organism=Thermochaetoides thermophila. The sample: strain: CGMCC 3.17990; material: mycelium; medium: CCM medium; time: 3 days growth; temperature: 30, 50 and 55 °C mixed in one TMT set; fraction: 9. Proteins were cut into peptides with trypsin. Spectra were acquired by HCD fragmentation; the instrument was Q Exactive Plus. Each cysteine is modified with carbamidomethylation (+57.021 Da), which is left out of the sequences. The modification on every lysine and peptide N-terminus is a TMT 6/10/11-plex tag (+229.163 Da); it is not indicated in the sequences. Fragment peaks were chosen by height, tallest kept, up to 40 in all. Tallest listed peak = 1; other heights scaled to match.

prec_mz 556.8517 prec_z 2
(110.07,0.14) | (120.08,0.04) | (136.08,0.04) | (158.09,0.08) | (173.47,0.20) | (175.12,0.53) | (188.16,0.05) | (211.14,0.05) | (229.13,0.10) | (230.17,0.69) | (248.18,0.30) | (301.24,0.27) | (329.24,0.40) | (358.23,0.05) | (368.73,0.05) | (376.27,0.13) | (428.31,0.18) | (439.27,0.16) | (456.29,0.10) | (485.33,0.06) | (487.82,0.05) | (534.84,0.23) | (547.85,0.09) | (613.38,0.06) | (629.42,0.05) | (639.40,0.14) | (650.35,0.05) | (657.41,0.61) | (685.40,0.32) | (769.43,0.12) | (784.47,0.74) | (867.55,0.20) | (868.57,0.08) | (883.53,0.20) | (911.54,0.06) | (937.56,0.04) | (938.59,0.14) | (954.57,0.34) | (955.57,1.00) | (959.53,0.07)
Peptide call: VVGATPLAR
Confidence in the match: 99%
Mods: only the fixed ones
Elemental formula: C47[13C]4H90N13[15N]O13
Monoisotopic mass: 1111.6916 Da
Bonds covered: 6 of 8
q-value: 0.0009
Protein's organism: Chaetomium thermophilum
Observed mass: 1111.689 Da
Peak annotations: 158.09 (y1-17) | 175.12 (y1) | 211.14 (int. PL) | 229.13 (y2-17) | 230.17 (intact tag) | 301.24 (a1) | 329.24 (b1) | 428.31 (b2) | 439.27 (y4-17) | 456.29 (y4) | 485.33 (b3) | 547.85 (prec-18^2) | 629.42 (a5) | 639.40 (b5-18) | 657.41 (b5) | 685.40 (y7) | 784.47 (y8) | 867.55 (b7) | 938.59 (b8)